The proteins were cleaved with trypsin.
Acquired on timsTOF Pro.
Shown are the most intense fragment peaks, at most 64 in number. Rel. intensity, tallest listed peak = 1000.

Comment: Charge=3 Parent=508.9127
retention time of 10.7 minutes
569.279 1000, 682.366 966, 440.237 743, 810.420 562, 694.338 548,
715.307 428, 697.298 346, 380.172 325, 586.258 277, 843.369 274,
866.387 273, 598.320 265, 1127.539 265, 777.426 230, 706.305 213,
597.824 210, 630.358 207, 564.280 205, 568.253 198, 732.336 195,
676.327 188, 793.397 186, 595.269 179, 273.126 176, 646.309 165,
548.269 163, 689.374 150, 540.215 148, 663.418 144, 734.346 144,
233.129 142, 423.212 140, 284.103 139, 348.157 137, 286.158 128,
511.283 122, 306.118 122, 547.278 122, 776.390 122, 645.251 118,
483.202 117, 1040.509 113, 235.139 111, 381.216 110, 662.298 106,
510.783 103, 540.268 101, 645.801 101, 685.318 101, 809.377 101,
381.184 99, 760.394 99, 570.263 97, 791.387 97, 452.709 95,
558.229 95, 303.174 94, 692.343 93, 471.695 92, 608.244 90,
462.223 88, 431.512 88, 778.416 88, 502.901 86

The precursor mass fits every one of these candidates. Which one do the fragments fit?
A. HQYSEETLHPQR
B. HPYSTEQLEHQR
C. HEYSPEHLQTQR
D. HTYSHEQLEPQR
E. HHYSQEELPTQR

Option B: HPYSTEQLEHQR. Series b and y, matched ions: 3 for A, 13 for B, 2 for C, 2 for D and 2 for E.

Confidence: very strong, 99%
Annotation:
303.17 y2+
440.24 y3+
569.28 y4+
682.37 y5+
810.42 y6+
1040.51 y8+
1127.54 y9+
564.28 y9++
645.80 y10++
694.34 y11++
586.26 b5+
715.31 b6+
843.37 b7+
423.21 y3-NH3+
793.40 y6-NH3+
685.32 y11-H2O++
380.17 b3-H2O+
568.25 b5-H2O+
697.30 b6-H2O+
502.90 p-H2O+++
348.16 int. PYS
706.31 int. PYSTEQ